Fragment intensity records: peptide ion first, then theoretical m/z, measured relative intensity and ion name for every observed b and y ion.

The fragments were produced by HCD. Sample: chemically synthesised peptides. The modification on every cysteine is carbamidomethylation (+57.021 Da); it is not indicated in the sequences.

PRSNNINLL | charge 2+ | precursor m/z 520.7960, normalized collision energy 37
132.102,83 [y1]  245.186,99 [y2]  254.161,54 [b2]  285.143,239 [b5(2+)]  341.685,46 [b6(2+)]  398.707,31 [b7(2+)]  455.236,118 [b4]  569.279,999 [b5]  682.363,264 [b6]  796.406,729 [b7]
909.490,38 [b8]

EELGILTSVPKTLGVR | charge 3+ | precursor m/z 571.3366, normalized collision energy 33
175.119,75 [y1]  259.092,270 [b2]  331.209,25 [y3]  337.221,17 [y6(2+)]  372.177,14 [b3]  385.748,274 [y7(2+)]  429.198,25 [b4]  435.282,47 [y8(2+)]  444.293,27 [y4]  478.798,113 [y9(2+)]
529.322,374 [y10(2+)]  545.341,99 [y5]  585.864,875 [y11(2+)]  642.406,130 [y12(2+)]  670.917,554 [y13(2+)]  673.436,45 [y6]  727.459,247 [y14(2+)]  770.488,999 [y7]  791.980,17 [y15(2+)]  869.557,81 [y8]
956.589,191 [y9]  1057.636,167 [y10]  1170.720,47 [y11]

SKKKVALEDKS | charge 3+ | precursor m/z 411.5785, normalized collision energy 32
106.050,774 [y1]  216.134,619 [b2]  234.145,669 [y2]  236.666,180 [b4(2+)]  286.200,363 [b5(2+)]  321.719,421 [b6(2+)]  349.172,752 [y3]  378.261,333 [b7(2+)]  442.782,221 [b8(2+)]  472.324,252 [b4]
478.214,999 [y4]  500.295,507 [b9(2+)]  509.301,491 [y9(2+)]  571.393,244 [b5]  573.348,241 [y10(2+)]  591.298,544 [y5]  642.430,272 [b6]  662.336,608 [y6]  761.404,479 [y7]  889.499,264 [y8]

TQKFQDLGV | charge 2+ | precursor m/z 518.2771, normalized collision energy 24
118.086,465 [y1]  175.108,993 [y2]  230.114,606 [b2]  288.192,115 [y3]  374.685,267 [b6(2+)]  403.219,124 [y4]  431.227,387 [b7(2+)]  459.738,379 [b8(2+)]  505.277,148 [b4]  633.336,332 [b5]
748.362,420 [b6]  806.441,999 [y7]  861.446,908 [b7]  918.468,224 [b8]

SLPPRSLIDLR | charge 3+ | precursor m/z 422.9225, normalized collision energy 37
175.119,303 [y1]  201.123,213 [b2]  288.203,999 [y2]  403.230,34 [y3]  436.769,8 [y7(2+)]  485.296,186 [y8(2+)]  516.314,11 [y4]  533.822,158 [y9(2+)]  551.330,39 [b5]  629.398,41 [y5]
716.430,68 [y6]

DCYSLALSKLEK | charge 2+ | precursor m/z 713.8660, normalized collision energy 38
147.113,108 [y1]  276.065,999 [b2]  276.155,98 [y2]  389.239,178 [y3]  439.128,103 [b3]  451.289,8 [y8(2+)]  494.806,10 [y9(2+)]  517.334,146 [y4]  526.160,75 [b4]  576.337,11 [y10(2+)]
604.366,261 [y5]  639.244,11 [b5]  656.352,7 [y11(2+)]  710.281,28 [b6]  717.451,214 [y6]  788.488,327 [y7]  901.572,139 [y8]  988.604,257 [y9]  1151.667,114 [y10]

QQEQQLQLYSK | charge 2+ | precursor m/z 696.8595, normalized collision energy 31
147.113,274 [y1]  234.145,961 [y2]  257.124,323 [b2]  386.167,287 [b3]  397.208,999 [y3]  510.292,723 [y4]  514.226,109 [b4]  638.351,539 [y5]  642.284,42 [b5]  751.435,676 [y6]
755.368,34 [b6]  879.493,416 [y7]  883.427,35 [b7]  996.511,13 [b8]  1007.552,257 [y8]  1136.595,492 [y9]  1246.606,16 [b10]